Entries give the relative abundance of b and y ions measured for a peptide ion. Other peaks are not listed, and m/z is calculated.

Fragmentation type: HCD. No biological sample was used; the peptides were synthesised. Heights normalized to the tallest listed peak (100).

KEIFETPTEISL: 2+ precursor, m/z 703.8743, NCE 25
132.102	10	y1
219.134	87	y2
258.145	1	b2
332.218	9	y3
371.229	9	b3
461.261	3	y4
473.748	2	b8 2+
518.297	7	b4
538.269	25	b9 2+
594.811	17	b10 2+
638.327	44	b11 2+
647.340	22	b5
659.361	24	y6
748.388	33	b6
760.409	12	y7
845.440	1	b7
946.488	11	b8
1036.520	3	y9
1075.531	100	b9
1188.615	79	b10
1275.647	7	b11

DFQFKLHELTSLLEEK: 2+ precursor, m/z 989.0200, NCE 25
147.113	9	y1
263.103	8	b2
276.155	34	y2
391.161	39	b3
405.198	31	y3
518.282	28	y4
538.230	31	b4
631.366	9	y5
666.325	16	b5
718.398	24	y6
720.409	16	y12 2+
730.383	10	b12 2+
779.409	49	b6
786.925	12	b13 2+
793.943	33	y13 2+
819.446	21	y7
851.446	30	b14 2+
857.972	25	y14 2+
915.967	71	b15 2+
916.468	59	b7
931.507	100	y15 2+
932.530	31	y8
1045.510	20	b8
1061.573	32	y9
1158.594	13	b9
1198.631	55	y10
1259.642	8	b10
1311.715	32	y11

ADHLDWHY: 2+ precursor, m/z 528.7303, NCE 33
182.081	100	y1
187.071	3	b2
319.140	32	y2
324.130	36	b3
435.698	30	y6 2+
437.214	8	b4
438.193	6	b7 2+
493.212	8	y7 2+
505.219	16	y3
552.241	33	b5
620.246	12	y4
733.330	17	y5
738.321	9	b6

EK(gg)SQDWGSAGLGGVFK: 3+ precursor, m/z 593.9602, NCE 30
147.113	13	y1
294.181	17	y2
310.692	3	y6 2+
372.188	8	b2
374.721	7	y8 2+
418.237	8	y9 2+
450.271	10	y4
459.220	5	b3
473.207	6	b7 2+
507.293	49	y5
620.377	15	y6
677.398	100	y7
702.305	22	b5
748.435	40	y8
835.467	31	y9
892.489	53	y10
945.406	5	b7
1032.438	6	b8

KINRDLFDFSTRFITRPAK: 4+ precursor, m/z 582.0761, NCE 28
501.772	18	b8 2+
588.846	9	y10 2+
662.380	36	y11 2+
695.373	55	y17 3+
719.894	36	y12 2+
733.067	100	y18 3+
793.428	18	y13 2+